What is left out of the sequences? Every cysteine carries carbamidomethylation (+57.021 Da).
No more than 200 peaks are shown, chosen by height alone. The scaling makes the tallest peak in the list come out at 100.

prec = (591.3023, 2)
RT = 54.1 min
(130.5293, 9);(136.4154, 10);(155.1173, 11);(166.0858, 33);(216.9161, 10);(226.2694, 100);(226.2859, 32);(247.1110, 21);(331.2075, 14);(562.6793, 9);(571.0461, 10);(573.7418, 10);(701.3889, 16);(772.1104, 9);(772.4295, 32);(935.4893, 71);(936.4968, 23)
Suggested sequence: VM[Oxidation]YAEQLGVR (confidence 0.90)
Molecular formula: C51H84N14O16S
Theoretical neutral mass: 1180.5910 Da
Precursor mass error: -0.8 ppm
Backbone bonds with an ion: 4 of 9
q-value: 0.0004
From protein: RRM domain-containing protein (CHLRE_12g544050v5, A0A2K3D6P2)
Protein positions: 384-393
Taxon: Chlamydomonas reinhardtii
Peak labels: b2+ 247.1110, y3+ 331.2075, y6+ 701.3889, y7+ 772.4295, y8+ 935.4893, y8+ isotope 936.4968

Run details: Organisms in this study: Synechocystis sp. PCC 6803 and Chlamydomonas reinhardtii. Recorded for this sample: extract: co-immunoprecipitation eluate, in-gel trypsin digest. The protease here was trypsin. MS/MS fragmentation: HCD.